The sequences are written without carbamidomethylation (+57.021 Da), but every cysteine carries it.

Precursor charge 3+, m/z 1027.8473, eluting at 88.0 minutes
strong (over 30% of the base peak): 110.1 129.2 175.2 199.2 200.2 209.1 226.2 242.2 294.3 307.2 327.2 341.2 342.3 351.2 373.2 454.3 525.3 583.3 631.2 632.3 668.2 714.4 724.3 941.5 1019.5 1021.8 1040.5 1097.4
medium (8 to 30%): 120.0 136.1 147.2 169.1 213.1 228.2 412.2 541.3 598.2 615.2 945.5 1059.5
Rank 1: LQVAAGMANPSPPVGPALGQQGVNIMEFCK 90%
Elemental formula: C134H217N37O40S3
Precursor mass error: -1.5 ppm
Intensity explained: 38%
Backbone bonds with an ion: 10 of 29
Observed mass: 3080.520 Da
Order not shown by the fragments: L1-Q2, A5-G22, N24-I25
Fragment annotation: 120.0 is F immonium; 129.2 is y1-H2O+; 147.2 is y1+; 242.2 is b2+; 307.2 is y2+; 341.2 is b3+; 412.2 is b4+; 454.3 is y3+; 583.3 is y4+; 714.4 is y5+; 941.5 is y7+; 1021.8 is y19++ or b22++; 1040.5 is y8+

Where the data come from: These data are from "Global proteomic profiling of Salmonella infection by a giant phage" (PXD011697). Recorded for this sample: organism: Salmonella enterica serovar Typhimurium; material: cells; medium: M9CA medium with glucose. Proteins were subjected to digestion with trypsin. Acquired on Orbitrap Fusion Lumos. Fragment tolerance: 0.5 m/z.